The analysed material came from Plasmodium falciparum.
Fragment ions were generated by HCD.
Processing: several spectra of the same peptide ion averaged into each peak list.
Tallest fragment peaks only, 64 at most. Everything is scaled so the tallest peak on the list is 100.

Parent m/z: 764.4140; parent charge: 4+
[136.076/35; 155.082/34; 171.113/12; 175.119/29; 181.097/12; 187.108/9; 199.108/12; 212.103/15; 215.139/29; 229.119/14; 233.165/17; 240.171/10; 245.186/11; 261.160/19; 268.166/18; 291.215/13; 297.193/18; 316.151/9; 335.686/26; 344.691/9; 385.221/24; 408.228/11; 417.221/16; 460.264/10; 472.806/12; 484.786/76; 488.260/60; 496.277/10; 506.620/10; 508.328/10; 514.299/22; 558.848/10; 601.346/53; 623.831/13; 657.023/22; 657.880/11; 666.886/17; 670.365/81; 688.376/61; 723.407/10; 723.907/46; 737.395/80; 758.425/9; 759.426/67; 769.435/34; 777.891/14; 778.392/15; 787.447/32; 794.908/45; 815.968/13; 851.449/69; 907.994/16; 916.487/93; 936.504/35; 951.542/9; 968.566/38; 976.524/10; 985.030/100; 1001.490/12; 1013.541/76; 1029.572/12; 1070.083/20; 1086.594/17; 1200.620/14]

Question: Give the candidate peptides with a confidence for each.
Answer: [iTRAQ4plex]-TGNALSVELGPGILDNIYDGIQRPLER (near certain)

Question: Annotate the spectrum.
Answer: {"Imm-Y": 136.076, "int(GP)": 155.082, "int(LG)": 171.113, "y(1)": 175.119, "int(SV)": 187.108, "int(GPG)": 212.103, "int(VE)": 229.119, "int(LGP)": 268.166, "int(SVE)": 316.151, "b(3)": 417.221, "a(4)": 460.264, "y(8)^2": 484.786, "b(4)": 488.260, "int(PGILD)": 496.277, "y(4)": 514.299, "b(5)": 601.346, "y(10)^2": 623.831, "y(17)^3": 657.023, "b(6)-18": 670.365, "b(6)": 688.376, "y(12)^2": 737.395, "b(7)-18": 769.435, "b(7)": 787.447, "y(13)^2": 794.908, "y(14)^2": 851.449, "y(15)^2": 907.994, "b(8)": 916.487, "y(16)^2": 936.504, "y(8)-17": 951.542, "y(8)": 968.566, "y(17)-17^2": 976.524, "y(17)^2": 985.030, "y(18)^2": 1013.541, "b(9)": 1029.572, "y(19)^2": 1070.083, "b(10)": 1086.594}

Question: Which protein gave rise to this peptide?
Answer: V-type proton ATPase catalytic subunit A (vapA, Q76NM6), residues 75 to 101.